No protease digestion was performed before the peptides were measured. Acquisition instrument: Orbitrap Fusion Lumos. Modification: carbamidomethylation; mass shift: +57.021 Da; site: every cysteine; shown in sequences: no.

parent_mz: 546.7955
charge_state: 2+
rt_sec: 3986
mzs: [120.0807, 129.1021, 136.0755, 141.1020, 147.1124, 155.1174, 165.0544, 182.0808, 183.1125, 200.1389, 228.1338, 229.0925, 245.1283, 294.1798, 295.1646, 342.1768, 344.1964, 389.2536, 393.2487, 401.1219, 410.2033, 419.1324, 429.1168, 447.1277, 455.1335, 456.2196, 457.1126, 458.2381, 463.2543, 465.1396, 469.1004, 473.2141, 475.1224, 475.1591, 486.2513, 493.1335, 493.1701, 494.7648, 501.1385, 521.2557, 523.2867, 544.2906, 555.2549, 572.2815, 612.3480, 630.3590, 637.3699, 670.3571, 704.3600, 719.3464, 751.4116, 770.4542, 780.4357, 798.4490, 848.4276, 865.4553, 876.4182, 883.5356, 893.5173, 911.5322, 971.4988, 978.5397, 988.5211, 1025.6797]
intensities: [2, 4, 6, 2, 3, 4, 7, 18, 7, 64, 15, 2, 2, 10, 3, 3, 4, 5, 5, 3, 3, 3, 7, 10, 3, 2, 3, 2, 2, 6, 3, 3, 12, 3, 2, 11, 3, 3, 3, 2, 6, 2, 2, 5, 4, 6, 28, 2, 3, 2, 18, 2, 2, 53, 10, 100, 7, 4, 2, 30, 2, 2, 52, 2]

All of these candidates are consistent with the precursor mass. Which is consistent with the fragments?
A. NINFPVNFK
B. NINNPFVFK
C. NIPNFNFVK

B fits best. Compare the matched b and y ions: 7 for A, 10 for B and 5 for C.

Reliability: almost certain, 99%
Marked peaks:
147.1124  y_1
294.1798  y_2
393.2487  y_3
637.3699  y_5
751.4116  y_6
865.4553  y_7
978.5397  y_8
228.1338  b_2
342.1768  b_3
456.2196  b_4
129.1021  y_1-H2O
523.2867  y_4-NH3
848.4276  y_7-NH3
200.1389  a_2
229.0925  int(NN)
245.1283  int(PF)
344.1964  int(PFV)
458.2381  int(NPFV)
473.2141  int(NNPF)
120.0807  F immonium